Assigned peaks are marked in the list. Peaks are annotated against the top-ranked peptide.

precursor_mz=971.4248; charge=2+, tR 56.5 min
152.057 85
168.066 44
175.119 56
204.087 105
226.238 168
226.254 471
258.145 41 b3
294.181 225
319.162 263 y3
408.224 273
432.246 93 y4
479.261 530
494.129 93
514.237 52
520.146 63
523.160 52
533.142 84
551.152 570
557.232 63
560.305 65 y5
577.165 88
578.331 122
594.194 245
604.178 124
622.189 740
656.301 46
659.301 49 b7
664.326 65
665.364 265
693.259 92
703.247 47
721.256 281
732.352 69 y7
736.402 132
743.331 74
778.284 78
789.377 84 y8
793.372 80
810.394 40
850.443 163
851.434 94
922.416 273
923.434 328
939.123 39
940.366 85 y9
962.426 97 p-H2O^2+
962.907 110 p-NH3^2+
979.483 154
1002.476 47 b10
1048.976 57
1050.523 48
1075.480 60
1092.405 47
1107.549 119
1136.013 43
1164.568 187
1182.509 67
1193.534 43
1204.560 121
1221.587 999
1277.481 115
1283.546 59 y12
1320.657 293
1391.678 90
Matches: {"SGIESNATLEC(triox)GGDQIGDK": 0.40, "something else": 0.60}
Precursor neutral mass: 1940.835 Da

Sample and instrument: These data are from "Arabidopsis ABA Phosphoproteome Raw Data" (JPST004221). Derived from Arabidopsis thaliana. Sample conditions: strain: Col-0; genotype: wild type; material: shoot; treatment: abscisic acid (ABA); dose: 50 µM; time: 90 min; extract: phosphopeptide enrichment (HAMMOC). The digestion used trypsin. The spectra come from Q Exactive, and fragmentation was by HCD.